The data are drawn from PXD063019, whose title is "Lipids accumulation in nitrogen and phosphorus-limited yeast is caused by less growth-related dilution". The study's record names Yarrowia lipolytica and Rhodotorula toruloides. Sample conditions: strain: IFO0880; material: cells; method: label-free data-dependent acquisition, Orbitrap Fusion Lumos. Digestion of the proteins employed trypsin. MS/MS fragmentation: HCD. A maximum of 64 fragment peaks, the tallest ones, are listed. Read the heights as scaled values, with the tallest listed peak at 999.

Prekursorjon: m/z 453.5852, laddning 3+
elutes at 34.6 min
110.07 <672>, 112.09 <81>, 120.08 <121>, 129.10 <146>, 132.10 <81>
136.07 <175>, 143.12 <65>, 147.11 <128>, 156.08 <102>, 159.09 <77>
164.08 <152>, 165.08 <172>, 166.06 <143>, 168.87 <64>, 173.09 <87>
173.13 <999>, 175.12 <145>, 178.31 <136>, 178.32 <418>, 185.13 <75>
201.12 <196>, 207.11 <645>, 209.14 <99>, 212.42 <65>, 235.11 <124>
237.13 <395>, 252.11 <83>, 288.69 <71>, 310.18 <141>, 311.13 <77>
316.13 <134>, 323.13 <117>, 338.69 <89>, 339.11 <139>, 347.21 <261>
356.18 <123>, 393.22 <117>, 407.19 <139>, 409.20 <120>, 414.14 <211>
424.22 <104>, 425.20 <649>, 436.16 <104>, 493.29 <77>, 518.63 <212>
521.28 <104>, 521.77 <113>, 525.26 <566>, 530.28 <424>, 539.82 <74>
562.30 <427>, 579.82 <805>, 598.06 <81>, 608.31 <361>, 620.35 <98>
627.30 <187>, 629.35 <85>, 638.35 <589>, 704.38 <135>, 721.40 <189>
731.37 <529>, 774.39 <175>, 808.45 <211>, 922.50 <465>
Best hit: TVVHNGIITNYK
Posterior probability: 99%
Runners-up: none
Modified residues: none | Molecular formula: C61H99N17O18 | Calculated mass: 1357.7354 Da | Mass error: -1.2 ppm | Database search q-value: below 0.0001 | Precursor neutral mass: 1357.734 Da | Stretches of unproven order: none
Fragment annotation: 110.07 Imm-H | 129.10 y1-18 | 136.07 Imm-Y | 147.11 y1 | 173.13 a2 | 201.12 b2 | 209.14 internal-VH-28 | 237.13 internal-VH | 252.11 internal-HN | 310.18 y2 | 407.19 y3-17 | 424.22 y3 | 521.28 y9-18^2 | 521.77 y9-17^2 | 525.26 y4 | 530.28 y9^2 | 579.82 y10^2 | 608.31 b6 | 629.35 y11^2 | 638.35 y5 | 721.40 b7 | 808.45 y7 | 922.50 y8